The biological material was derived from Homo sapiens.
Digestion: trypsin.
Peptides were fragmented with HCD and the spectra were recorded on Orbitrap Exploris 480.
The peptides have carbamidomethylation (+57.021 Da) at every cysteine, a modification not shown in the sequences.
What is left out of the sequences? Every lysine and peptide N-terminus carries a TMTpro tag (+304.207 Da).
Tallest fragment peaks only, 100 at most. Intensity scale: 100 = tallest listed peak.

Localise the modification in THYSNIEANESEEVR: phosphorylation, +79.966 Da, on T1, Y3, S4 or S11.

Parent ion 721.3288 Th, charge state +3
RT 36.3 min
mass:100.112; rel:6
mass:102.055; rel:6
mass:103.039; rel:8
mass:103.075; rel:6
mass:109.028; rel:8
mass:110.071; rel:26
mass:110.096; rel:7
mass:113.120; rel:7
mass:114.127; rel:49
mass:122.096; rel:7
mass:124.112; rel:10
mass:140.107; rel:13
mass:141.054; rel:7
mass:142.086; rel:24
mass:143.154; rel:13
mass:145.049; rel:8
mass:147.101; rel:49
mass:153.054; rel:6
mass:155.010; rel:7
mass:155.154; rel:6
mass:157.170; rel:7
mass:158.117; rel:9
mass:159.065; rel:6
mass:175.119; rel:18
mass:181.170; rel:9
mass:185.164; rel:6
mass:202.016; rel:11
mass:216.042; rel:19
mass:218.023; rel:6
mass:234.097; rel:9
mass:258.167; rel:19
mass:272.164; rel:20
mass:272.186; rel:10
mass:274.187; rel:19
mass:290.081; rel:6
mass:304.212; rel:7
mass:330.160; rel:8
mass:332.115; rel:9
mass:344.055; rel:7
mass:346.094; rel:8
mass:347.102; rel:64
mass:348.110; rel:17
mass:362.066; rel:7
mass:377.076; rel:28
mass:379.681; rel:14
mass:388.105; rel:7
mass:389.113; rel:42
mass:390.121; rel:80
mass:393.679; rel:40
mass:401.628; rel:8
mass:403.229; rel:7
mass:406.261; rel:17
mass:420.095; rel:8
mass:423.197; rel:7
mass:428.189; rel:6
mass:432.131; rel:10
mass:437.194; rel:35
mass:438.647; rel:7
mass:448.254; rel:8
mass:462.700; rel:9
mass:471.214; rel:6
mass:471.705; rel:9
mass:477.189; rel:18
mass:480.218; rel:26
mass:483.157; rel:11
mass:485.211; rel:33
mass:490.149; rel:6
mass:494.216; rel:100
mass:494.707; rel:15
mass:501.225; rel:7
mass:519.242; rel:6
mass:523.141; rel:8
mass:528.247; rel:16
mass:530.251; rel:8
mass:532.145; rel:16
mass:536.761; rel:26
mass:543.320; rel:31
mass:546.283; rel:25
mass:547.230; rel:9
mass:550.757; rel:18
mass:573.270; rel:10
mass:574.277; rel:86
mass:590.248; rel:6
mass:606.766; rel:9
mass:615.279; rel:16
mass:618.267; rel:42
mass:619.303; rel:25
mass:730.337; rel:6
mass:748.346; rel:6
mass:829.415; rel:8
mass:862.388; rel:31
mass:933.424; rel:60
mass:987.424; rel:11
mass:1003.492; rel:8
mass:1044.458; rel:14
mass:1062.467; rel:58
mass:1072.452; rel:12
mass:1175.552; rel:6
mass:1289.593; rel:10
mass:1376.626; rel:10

Y3 fits b3^2 at 393.679 and y12 at 1376.626; the alternative, S4, fails to. Agreement with b2^2 at 272.164, b1 at 406.261 and b2 at 543.320 is found for Y3 but not for T1. Y3, not S11, is consistent with b5^2 at 494.216, y8 at 933.424 and y9 at 1062.467. The site turns out to be Y3: THY[Phospho]SNIEANESEEVR.

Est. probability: 0.99
Ions assigned: b5^2 = 494.22; y8 = 933.42; y9 = 1062.47; b3^2 = 393.68; b4^2 = 437.19; b5-18^2 = 485.21; b2 = 543.32; y7 = 862.39; Imm-H = 110.07; y5 = 619.30; b2^2 = 272.16; Imm-Y(ph) = 216.04; y2 = 274.19; b6^2 = 550.76; y1 = 175.12; b1 = 406.26; b7^2 = 615.28; y9-18 = 1044.46; b5 = 987.42; y12 = 1376.63; y11 = 1289.59; b7-17^2 = 606.77; y3 = 403.23; Imm-E = 102.06; y6 = 748.35; y10 = 1175.55; b4-18^2 = 428.19; y6-18 = 730.34